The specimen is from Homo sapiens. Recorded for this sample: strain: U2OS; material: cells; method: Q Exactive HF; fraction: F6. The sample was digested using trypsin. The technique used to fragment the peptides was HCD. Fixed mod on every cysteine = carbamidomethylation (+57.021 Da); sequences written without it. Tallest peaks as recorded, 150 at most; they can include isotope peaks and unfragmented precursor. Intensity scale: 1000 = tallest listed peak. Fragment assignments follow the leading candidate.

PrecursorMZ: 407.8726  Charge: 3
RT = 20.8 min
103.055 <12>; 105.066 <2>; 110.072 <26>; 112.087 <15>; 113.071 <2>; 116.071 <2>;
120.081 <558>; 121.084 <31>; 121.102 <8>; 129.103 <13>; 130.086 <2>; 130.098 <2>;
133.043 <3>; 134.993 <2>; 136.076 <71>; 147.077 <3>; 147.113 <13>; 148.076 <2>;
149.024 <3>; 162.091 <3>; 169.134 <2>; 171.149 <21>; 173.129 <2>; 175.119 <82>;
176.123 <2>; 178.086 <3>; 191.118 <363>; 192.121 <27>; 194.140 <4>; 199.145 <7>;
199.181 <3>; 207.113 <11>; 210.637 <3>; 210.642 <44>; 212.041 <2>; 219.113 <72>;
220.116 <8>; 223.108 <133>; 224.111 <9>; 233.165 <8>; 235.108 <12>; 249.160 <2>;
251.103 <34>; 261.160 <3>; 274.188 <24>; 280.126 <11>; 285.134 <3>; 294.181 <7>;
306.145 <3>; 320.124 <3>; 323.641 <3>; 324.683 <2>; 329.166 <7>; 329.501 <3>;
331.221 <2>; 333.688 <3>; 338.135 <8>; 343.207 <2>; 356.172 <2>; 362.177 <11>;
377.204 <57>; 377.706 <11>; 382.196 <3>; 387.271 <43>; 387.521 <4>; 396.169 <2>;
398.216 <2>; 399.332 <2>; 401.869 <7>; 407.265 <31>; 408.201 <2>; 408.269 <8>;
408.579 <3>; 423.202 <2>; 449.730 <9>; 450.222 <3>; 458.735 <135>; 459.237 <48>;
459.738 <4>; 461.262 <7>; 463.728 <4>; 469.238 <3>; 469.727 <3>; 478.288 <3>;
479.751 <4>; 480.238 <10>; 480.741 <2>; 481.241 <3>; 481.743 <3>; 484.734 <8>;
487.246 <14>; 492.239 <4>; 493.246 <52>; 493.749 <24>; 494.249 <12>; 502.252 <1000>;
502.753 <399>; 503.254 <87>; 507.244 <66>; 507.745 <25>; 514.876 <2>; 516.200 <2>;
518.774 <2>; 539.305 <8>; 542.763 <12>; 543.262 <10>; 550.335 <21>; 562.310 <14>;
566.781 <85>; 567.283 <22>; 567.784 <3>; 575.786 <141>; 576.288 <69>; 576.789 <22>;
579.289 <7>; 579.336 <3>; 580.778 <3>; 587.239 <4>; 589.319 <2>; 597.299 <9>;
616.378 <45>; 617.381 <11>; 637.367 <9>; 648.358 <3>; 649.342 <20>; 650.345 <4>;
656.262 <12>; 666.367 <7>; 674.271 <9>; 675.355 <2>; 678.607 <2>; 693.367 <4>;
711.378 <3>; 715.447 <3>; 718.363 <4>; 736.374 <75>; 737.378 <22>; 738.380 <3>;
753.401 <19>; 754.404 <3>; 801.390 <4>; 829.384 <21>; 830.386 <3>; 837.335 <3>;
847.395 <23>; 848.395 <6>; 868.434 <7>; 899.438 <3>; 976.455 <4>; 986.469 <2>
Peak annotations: 112.087 imm R-NH3, 120.081 imm F, 121.084 imm F isotope, 136.076 imm Y, 175.119 y1, 176.123 y1 isotope, 191.118 a2, 192.121 a2 isotope, 207.113 int. FS-CO, 219.113 b2, 220.116 b2 isotope, 223.108 int. SY-CO, 224.111 int. SY-CO isotope, 235.108 int. FS, 251.103 int. SY, 306.145 b3, 320.124 int. SYS-H2O, 324.683 y5-H2O(2+), 331.221 y2, 333.688 y5(2+), 338.135 int. SYS, 377.204 y6(2+), 377.706 y6(2+) isotope, 401.869 precursor-H2O(3+), 449.730 y7-H2O(2+), 450.222 y7-NH3(2+), 458.735 y7(2+), 459.237 y7(2+) isotope, 459.738 y7(2+) 2nd isotope, 461.262 y3-NH3, 478.288 y3, 493.246 y8-H2O(2+), 493.749 y8-H2O(2+) isotope, 494.249 y8-H2O(2+) 2nd isotope, 502.252 y8(2+), 502.753 y8(2+) isotope, 503.254 y8(2+) 2nd isotope, 562.310 y4-NH3, 566.781 y9-H2O(2+), 567.283 y9-H2O(2+) isotope, 567.784 y9-H2O(2+) 2nd isotope, 575.786 y9(2+), 576.288 y9(2+) isotope, 576.789 y9(2+) 2nd isotope, 579.336 y4, 648.358 y5-H2O, 649.342 y5-NH3, 650.345 y5-NH3 isotope, 666.367 y5, 736.374 y6-NH3, 737.378 y6-NH3 isotope, 738.380 y6-NH3 2nd isotope, 753.401 y6, 754.404 y6 isotope, 899.438 y7-NH3, 986.469 y8-NH3
Sequence: AFSYSSTFRR (99%)
Modifications: none
Molecular formula: C55H80N16O16
Theoretical neutral mass: 1220.5938 Da
Precursor mass error: +1.8 ppm
From protein: Zinc finger protein 555 (ZNF555, Q8NEP9)
Organism: Homo sapiens
Neutral mass: 1220.596 Da
Residues the ladder does not order: none